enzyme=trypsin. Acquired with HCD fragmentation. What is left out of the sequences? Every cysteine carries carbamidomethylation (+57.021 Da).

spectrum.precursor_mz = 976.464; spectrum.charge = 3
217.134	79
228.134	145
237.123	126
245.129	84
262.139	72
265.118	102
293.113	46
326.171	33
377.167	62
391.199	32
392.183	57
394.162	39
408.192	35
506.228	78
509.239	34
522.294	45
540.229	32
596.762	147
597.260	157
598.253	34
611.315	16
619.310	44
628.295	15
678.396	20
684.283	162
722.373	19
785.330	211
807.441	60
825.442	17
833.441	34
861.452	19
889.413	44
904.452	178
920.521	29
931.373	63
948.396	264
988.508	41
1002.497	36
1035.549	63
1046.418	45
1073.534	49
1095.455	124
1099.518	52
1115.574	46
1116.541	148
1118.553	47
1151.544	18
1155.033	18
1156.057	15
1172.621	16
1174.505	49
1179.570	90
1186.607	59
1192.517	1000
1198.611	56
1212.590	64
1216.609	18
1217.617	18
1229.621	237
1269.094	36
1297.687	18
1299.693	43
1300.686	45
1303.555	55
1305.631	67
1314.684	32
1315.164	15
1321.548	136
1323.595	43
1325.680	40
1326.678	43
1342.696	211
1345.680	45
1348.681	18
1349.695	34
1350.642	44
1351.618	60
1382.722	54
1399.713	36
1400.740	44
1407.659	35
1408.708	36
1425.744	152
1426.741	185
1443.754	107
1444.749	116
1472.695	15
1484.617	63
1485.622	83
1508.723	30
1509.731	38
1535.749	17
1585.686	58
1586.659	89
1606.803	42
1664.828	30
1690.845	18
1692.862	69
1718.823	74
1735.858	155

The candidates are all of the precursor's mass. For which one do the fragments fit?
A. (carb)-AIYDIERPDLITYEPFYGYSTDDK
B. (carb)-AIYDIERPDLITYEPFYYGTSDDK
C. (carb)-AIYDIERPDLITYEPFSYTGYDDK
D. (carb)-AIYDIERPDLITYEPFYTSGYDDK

D, namely (carb)-AIYDIERPDLITYEPFYTSGYDDK.

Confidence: secure, 99%
Matched peaks:
mz,ion
1192.517,y10
948.396,y8
1229.621,b10
785.330,y7
1342.696,b11
1426.741,b12-NH3
904.452,b7
684.283,y6
597.260,y5
1735.858,b14
1425.744,b12-H2O
1116.541,b9
596.762,y10^2
228.134,b2
1321.548,y11
237.123,internal TY-CO
1095.455,y9
1444.749,b12 iso1
1443.754,b12
265.118,internal TY
245.129,internal PF
1485.622,y12 iso1
217.134,internal PF-CO
506.228,b4
1718.823,b14-NH3
262.139,y2
1212.590,b10-NH3
1484.617,y12
931.373,y8-NH3
377.167,y3
1585.686,y13
392.183,internal IYD
1303.555,y11-H2O
1099.518,b9-NH3
1174.505,y10-H2O
293.113,internal YE
619.310,b5
1350.642,y22^2
1326.678,b11-NH3 iso1
1606.803,b13
1325.680,b11-NH3
394.162,internal TYE
1269.094,y21^2
408.192,internal PFY
509.239,internal PFYT
326.171,internal PDL
391.199,b3
540.229,y4
722.373,b12^2
1155.033,y19^2